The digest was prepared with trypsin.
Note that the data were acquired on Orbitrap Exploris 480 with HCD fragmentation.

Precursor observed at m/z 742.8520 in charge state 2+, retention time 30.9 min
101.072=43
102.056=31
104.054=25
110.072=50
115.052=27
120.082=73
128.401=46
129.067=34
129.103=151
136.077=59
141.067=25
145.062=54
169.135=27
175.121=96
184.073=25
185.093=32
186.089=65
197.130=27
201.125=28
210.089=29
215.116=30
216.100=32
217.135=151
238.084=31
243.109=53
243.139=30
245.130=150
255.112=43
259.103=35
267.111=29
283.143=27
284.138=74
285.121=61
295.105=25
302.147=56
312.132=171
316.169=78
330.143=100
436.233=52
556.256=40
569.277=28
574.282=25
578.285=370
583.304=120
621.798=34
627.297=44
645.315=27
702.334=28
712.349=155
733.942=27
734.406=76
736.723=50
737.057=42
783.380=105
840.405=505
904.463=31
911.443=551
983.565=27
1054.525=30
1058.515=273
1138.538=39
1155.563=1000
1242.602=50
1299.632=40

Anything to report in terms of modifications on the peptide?
Negative.

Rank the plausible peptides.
{"GGAGSPFAGAEFFNR": "99%"}

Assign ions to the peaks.
int. GA-CO (101.072), E immonium (102.056), b2 (115.052), F immonium (120.082), int. GA (129.067), int. GS (145.062), y1 (175.121), int. SP (185.093), b3 (186.089), a4 (215.116), int. AGS (216.100), int. PF-CO (217.135), b4 (243.109), int. PF (245.130), a5 (302.147), b5-H2O (312.132), int. PFA (316.169), b5 (330.143), y3 (436.233), b7-H2O (556.256), y10-H2O²⁺ (569.277), y10²⁺ (578.285), y4 (583.304), y11²⁺ (621.798), b8-H2O (627.297), b8 (645.315), b9 (702.334), y5 (712.349), y6 (783.380), y7 (840.405), y8 (911.443), y9 (1058.515), y10-NH3 (1138.538), y10 (1155.563), y11 (1242.602), y12 (1299.632)

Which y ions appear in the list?
y1, y3, y4, y5, y6, y7, y8, y9, y10, y11 and y12.